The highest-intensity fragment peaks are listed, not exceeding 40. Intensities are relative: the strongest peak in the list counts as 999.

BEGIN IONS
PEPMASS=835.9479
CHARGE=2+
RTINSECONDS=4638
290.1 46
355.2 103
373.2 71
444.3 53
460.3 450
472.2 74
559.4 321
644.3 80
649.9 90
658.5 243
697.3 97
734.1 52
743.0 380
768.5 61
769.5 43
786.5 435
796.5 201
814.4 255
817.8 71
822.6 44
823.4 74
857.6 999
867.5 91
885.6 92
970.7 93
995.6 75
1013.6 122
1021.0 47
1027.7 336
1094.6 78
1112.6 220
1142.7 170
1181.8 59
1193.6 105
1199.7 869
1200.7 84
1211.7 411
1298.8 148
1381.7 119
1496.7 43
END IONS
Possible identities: {"VSWVGDGIAQVVGLDR": "near certain, 99%"}
Modified residues: none | Formula: C74H119N21O23 | Mass error: +1.5 ppm | From protein: ATP synthase subunit alpha (atpA, A0A1M6DXS7) | Position in protein: 122-137
Peak labels: 290.1 y2, 355.2 b3-18, 373.2 b3, 444.3 a4, 460.3 y4, 472.2 b4, 559.4 y5, 644.3 b6, 649.9 y13(2+), 658.5 y6, 734.1 y14-18(2+), 743.0 y14(2+), 768.5 y7-18, 786.5 y7, 796.5 b8-18, 814.4 b8, 857.6 y8, 867.5 b9-18, 885.6 b9, 970.7 y9, 995.6 b10-18, 1013.6 b10, 1027.7 y10, 1094.6 b11-18, 1112.6 b11, 1142.7 y11, 1181.8 y12-18, 1193.6 b12-18, 1199.7 y12, 1200.7 y12 13C, 1211.7 b12, 1298.8 y13, 1381.7 b14, 1496.7 b15

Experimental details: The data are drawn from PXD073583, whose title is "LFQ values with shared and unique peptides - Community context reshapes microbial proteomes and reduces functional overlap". Conditions of this sample: medium: YCFA medium. enzyme=trypsin. Precursor fragmentation: CID. Fragment m/z values are accurate only to about 0.5.